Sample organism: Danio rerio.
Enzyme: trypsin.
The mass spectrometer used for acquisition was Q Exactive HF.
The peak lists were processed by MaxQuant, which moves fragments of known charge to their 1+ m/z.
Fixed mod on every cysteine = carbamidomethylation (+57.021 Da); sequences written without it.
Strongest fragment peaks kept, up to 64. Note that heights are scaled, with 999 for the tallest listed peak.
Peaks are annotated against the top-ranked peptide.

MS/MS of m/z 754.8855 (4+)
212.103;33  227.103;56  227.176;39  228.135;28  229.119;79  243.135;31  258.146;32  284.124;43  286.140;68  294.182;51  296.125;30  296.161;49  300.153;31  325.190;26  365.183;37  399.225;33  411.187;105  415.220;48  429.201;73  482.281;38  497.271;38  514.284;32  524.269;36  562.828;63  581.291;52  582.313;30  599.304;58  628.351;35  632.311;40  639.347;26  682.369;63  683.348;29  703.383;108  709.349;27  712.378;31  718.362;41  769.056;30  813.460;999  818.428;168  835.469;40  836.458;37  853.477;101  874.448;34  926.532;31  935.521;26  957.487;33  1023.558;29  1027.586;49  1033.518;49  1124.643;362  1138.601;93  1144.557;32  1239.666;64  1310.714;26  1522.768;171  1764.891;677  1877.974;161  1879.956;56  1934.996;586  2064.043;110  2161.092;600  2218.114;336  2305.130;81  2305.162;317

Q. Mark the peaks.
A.
| m/z | ion |
|---|---|
| 227.103 | internal PE |
| 229.119 | internal LD |
| 243.135 | internal IE |
| 258.146 | internal GIS |
| 284.124 | internal GPE |
| 286.140 | internal DLG |
| 296.161 | b3-H2O+ |
| 399.225 | internal LDLG |
| 411.187 | b4-H2O+ |
| 429.201 | b4+ |
| 482.281 | y4+ |
| 524.269 | b5-H2O+ |
| 581.291 | b6-H2O+ |
| 599.304 | b6+ |
| 682.369 | y6+ |
| 712.378 | b7+ |
| 718.362 | y12++ |
| 769.056 | y21+++ |
| 818.428 | y14++ |
| 874.448 | y15-NH3++ |
| 1144.557 | y21-NH3++ |
| 1522.768 | y13+ |
| 1764.891 | y15+ |
| 1877.974 | y16+ |
| 1934.996 | y17+ |
| 2064.043 | y18+ |
| 2161.092 | y19+ |
| 2218.114 | y20+ |
| 2305.130 | y21+ |

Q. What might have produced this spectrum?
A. EALDLGISGPEGIEISRPEELEAEAVHR, 0.99

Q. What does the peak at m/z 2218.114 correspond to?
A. m/z 2218.114 is assigned as y20+, that is, the last 20 residues (GPEGIEISRPEELEAEAVHR), charge 1+.